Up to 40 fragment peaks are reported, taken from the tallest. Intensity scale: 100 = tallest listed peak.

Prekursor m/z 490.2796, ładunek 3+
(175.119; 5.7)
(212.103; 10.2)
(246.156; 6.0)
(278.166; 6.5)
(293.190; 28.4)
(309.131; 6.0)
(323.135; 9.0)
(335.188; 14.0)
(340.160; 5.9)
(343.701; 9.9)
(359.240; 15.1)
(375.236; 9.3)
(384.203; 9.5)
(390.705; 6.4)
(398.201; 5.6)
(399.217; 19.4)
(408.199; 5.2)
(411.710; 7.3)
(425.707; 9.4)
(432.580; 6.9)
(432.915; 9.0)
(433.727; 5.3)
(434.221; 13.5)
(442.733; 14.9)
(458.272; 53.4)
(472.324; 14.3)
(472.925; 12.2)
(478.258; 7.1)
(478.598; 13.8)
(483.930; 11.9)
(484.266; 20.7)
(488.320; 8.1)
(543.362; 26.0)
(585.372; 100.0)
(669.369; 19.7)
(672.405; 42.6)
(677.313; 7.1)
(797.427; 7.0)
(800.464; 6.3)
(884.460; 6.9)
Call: RLSTPNQSPLSIR - 99%
Modified residues: none
Chemical formula: C62H109N21O20
Backbone bonds with an ion: 8 of 12
Observed mass: 1467.817 Da
Fragment matches: y1 (175.119); int(PN) (212.103); b5(2+) (278.166); y5(2+) (293.190); b6(2+) (335.188); int(PNQ) (340.160); y3 (375.236); b7-NH3(2+) (390.705); b7(2+) (399.217); b8-H2O(2+) (433.727); b8-NH3(2+) (434.221); b8(2+) (442.733); b4 (458.272); y4 (488.320); y5 (585.372); b6 (669.369); y6 (672.405); b7 (797.427); y7 (800.464); b8 (884.460)
Likely interfering peptide: GNHVKC[+57.0215]VEALLAR [z=3] - y2 (246.156); b3 (309.131); y3 (359.240); b4 (408.199); y4 (472.324); y5 (543.362)

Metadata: Sample conditions: run type: standard. Peptide fragmentation: HCD. Material: synthetic peptides.